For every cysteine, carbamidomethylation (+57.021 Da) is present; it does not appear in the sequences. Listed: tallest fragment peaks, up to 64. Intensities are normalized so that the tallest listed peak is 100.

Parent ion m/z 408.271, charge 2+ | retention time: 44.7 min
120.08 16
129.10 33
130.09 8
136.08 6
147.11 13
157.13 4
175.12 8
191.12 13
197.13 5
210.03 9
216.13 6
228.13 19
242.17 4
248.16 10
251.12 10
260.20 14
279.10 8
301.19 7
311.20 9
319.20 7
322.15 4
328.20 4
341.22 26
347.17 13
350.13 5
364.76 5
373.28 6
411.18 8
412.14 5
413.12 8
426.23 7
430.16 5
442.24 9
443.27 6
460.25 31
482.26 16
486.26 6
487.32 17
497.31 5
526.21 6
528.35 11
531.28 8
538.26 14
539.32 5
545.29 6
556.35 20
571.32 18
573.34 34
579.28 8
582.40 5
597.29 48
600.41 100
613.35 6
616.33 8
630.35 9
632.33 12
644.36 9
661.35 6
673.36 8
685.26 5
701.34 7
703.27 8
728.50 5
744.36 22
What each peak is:
y1 +K: 147.11
y2 +I: 260.20
y3 +L: 373.28
y5 +NI: 600.41
y6 +K: 728.50
y6²⁺: 364.76
b2 +SK: 216.13
b5 +NIL: 556.35
y1-H2O: 129.10
y1-NH3: 130.09
b4-NH3: 426.23
b5-NH3: 539.32
a5: 528.35
internal NIL: 341.22
Proposed peptides:
1. SKNILIK [0.45]
2. KSINIIK [0.10]
3. KSLNLLK [0.10]
4. another sequence or form [0.35]
Precursor neutral mass: 814.527 Da

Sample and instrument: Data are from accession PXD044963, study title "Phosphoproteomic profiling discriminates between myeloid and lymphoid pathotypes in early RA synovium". Sample: Homo sapiens. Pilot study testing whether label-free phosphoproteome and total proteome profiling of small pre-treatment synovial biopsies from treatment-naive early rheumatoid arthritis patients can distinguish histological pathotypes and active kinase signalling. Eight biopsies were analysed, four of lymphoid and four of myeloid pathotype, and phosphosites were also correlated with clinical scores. Experimental condition: material: synovial tissue biopsy; clinical group: rheumatoid arthritis, lymphoid pathotype; treatment: none (treatment-naive); extract: total proteome. The enzyme used for digestion was trypsin. The instrument used was Q Exactive.